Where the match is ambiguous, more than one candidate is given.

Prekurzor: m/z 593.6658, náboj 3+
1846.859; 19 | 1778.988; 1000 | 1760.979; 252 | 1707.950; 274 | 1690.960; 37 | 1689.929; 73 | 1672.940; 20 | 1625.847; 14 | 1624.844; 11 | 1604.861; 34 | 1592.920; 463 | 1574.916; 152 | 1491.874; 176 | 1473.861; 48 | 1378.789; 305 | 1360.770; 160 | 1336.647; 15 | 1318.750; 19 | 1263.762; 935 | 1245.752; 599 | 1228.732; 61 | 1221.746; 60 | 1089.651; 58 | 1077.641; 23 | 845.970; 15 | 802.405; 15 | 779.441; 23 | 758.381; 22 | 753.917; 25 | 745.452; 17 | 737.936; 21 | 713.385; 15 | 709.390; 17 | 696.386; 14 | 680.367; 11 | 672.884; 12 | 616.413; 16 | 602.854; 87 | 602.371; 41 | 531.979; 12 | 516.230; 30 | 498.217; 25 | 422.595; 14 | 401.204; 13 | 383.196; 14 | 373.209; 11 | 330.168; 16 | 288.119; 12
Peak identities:
ion	m/z
y11	1263.762
y12	1378.789
y13	1491.874
y14	1592.920
y15	1707.950
b3	288.119
b4	401.204
b5	516.230
b15	1604.861
y11-H2O	1245.752
y12-H2O	1360.770
y13-H2O	1473.861
y14-H2O	1574.916
y15-H2O	1689.929
y15-NH3++	845.970
b4-H2O	383.196
b5-H2O	498.217
b13-NH3++	680.367
a4	373.209
precursor	1778.988
DTL internal	330.168
Sequence: ADTLDPALLRPGRLDR 90%
Elemental formula: C76H131N25O24; Theoretical neutral mass: 1777.9799 Da; Mass error: -2.4 ppm; Matched intensity: 82%; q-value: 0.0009; Protein match: 26S proteasome regulatory subunit 6B (Psmc4, P54775); Location: 314-329; Species: Mus musculus; Observed mass: 1777.976 Da; Residues whose order the peaks leave open: P6-D15

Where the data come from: Sample origin: Mus musculus. Conditions of this sample: extract: BONCAT-labelled protein enrichment (DBCO beads). Proteins were digested with trypsin. MS used: timsTOF Pro.